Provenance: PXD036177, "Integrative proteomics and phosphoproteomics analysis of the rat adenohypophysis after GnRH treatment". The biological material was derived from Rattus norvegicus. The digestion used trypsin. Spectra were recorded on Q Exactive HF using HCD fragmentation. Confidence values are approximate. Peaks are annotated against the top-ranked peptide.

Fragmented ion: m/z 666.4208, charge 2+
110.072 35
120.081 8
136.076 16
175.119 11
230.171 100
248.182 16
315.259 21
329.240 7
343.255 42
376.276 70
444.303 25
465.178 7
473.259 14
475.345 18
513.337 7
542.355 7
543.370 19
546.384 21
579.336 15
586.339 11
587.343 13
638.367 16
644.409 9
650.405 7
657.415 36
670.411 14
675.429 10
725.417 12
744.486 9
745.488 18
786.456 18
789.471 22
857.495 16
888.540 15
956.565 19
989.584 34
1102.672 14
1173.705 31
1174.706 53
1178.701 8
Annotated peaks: intact tag 230.171; a1 315.259; b1 343.255; y1 376.276; b2 444.303; y2 475.345; b3 543.370; y3 546.384; b4 657.415; y4 675.429; b5 786.456; y5 789.471; b6 857.495; y6 888.540; b7 956.565; y7 989.584
Suggested sequence: (+229.16)-LTVNEAVK(+229.16)
ID confidence: 99%
Alternatives: none close
Modifications: a TMT 6/10/11-plex tag on the N-terminus and a TMT 6/10/11-plex tag on K8
Chemical formula: C54[13C]8H108N12[15N]2O17
Theoretical neutral mass: 1330.8226 Da
Share of listed intensity explained: 58%
Backbone bonds with an ion: 7 of 7